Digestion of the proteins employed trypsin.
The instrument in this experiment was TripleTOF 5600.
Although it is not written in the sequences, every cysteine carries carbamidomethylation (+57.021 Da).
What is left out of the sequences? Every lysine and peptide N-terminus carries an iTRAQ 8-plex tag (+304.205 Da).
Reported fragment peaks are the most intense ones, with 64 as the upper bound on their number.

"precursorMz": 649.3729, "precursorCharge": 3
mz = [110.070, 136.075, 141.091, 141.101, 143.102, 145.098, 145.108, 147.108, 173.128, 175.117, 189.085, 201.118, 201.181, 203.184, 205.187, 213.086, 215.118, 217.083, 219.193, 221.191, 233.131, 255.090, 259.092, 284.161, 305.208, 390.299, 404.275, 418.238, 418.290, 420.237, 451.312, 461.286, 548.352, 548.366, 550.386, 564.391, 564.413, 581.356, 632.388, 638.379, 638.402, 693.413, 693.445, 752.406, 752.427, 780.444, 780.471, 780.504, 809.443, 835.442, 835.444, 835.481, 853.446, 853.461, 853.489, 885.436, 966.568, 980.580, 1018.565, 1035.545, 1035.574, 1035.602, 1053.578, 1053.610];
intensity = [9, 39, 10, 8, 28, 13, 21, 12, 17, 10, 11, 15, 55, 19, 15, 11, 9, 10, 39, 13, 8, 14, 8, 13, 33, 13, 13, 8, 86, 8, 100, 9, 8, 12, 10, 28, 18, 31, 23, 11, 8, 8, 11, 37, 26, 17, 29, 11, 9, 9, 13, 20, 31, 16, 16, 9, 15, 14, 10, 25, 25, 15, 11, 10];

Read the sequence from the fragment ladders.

Precursor m/z = 649.3729, charge = 3+, neutral mass = 1945.097 Da.

Starting from water plus a proton (19.018), the y series reads from the C-terminus:
y1 451.312: +432.294 = K(+304.21)
y2 564.413: +113.101 = L/I
y3 693.445: +129.032 = E
y4 780.471: +87.026 = S
y6 980.580: +200.109 = a gap that could be L/I + S, or T + V
Last y -> MH+ (whole peptide): 965.52 = a gap of unknown composition

The b series goes from the N-terminus, and its starting value is a proton (1.007):
b1 418.290: +417.283 = L/I with the terminal +304.21
b2 581.356: +163.066 = Y
b3 638.379: +57.023 = G
b4 752.427: +114.048 = N
b5 853.461: +101.034 = T
b7 1053.578: +200.117 = a gap that could be L/I + S, or T + V

Given the precursor mass, the b ion at 853.461 and the y ion at 980.580 break bonds that are 113.07 apart: L/I
Given the precursor mass, the b ion at 1053.578 and the y ion at 980.580 break bonds that are 87.05 apart: S
Given the precursor mass, the b ion at 1053.578 and the y ion at 780.471 break bonds that are 113.06 apart: L/I

With a calculated mass of 1945.135 Da, IYGNTLSISEIK is the matched peptide. The steps do not tell L from I, so the letters chosen there are not shown by the ladders.

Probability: 0.99
Peak identities:
y1: 451.31
b1: 418.29
immonium Y: 136.08
intact tag: 305.21
b2: 581.36
y4: 780.47
b4: 752.43
b7-H2O: 1035.57
y2: 564.41
b5: 853.46
b6: 966.57
y6: 980.58
a1: 390.30
b5-H2O: 835.44
y3: 693.45
b7: 1053.58
b3: 638.38